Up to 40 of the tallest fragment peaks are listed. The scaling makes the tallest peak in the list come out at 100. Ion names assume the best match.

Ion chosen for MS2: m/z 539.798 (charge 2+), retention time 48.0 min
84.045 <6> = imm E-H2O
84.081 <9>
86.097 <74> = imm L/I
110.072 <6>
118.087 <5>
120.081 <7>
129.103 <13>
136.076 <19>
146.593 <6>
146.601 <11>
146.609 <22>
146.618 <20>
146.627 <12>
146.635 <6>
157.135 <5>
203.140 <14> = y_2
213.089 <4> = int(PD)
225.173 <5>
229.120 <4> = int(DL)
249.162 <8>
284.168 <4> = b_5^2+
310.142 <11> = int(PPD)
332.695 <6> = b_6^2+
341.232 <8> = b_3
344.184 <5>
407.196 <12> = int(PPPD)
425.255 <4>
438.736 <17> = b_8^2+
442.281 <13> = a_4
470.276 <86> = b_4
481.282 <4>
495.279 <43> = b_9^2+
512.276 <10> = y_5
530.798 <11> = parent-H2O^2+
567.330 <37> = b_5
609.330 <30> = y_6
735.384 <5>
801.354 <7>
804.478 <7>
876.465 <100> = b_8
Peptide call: RLAEPPPDLA
Confidence: near certain
Modified residues: none
Monoisotopic mass: 1077.5819 Da
Cleavages seen: 6 of 9
Source protein: Protocadherin-16 (DCHS1, Q96JQ0)
Species: Homo sapiens
Precursor neutral mass: 1077.581 Da
Order not fixed by the main ion series: R1-A3, P7-D8

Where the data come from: Source species: Homo sapiens. Experimental condition: run type: fraction series; strain: SK-N-MC expressing HLA-A*02:01; material: cells; health: Ewing sarcoma; treatment: interferon gamma; dose: 100 IU/mL; time: 24 h; extract: HLA class I peptides (bb7.2 immunoprecipitation); fraction: 5. The experiment did not involve protease digestion of the sample. Spectra were acquired by HCD fragmentation; the instrument was Orbitrap Fusion.